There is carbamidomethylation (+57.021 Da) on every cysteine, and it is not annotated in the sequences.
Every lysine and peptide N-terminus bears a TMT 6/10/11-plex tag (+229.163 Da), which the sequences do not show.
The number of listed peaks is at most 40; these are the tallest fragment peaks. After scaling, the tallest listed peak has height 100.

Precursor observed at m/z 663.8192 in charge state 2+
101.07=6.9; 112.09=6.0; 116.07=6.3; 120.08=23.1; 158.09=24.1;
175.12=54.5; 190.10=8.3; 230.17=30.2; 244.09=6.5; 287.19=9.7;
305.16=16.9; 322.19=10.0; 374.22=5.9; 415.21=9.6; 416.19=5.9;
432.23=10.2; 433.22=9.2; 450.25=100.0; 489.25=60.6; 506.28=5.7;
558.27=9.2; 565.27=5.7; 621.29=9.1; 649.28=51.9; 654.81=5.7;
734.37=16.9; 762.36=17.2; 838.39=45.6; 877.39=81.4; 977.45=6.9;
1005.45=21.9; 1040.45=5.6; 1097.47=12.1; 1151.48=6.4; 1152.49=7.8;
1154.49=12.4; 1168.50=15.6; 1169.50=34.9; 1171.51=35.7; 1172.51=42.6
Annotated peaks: 175.12 y1+ +R, 322.19 y2+ +F, 450.25 y3+ +Q, 565.27 y4+ +D, 838.39 y6+ +CI, 1040.45 y8+ +SD, 287.19 b1+ +G, 374.22 b2+ +S, 489.25 b3+ +D, 649.28 b4+ +C, 762.36 b5+ +I, 877.39 b6+ +D, 1005.45 b7+ +Q, 158.09 y1-NH3+, 305.16 y2-NH3+, 432.23 y3-H2O+, 433.22 y3-NH3+, 621.29 a4+, 734.37 a5+, 977.45 a7+, 654.81 precursor-H2O++, 244.09 internal DQ, 101.07 Q immonium, 112.09 R-NH3 immonium, 120.08 F immonium, 230.17 whole tag
Ranking:
- GSDCIDQFR [confident, 99%]
PTMs: only the fixed ones
Chemical formula: C52[13C]4H88N15[15N]O19S
Precursor mass error: +0.1 ppm
Explained intensity: 75%
Backbone bonds with an ion: 8 of 8
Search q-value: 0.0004
Precursor neutral mass: 1325.624 Da
Order not shown by the fragments: none

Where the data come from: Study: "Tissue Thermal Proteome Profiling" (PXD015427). Material from Rattus norvegicus was analysed. Cleavage enzyme: trypsin. Spectra were acquired by HCD fragmentation; the instrument was Q Exactive.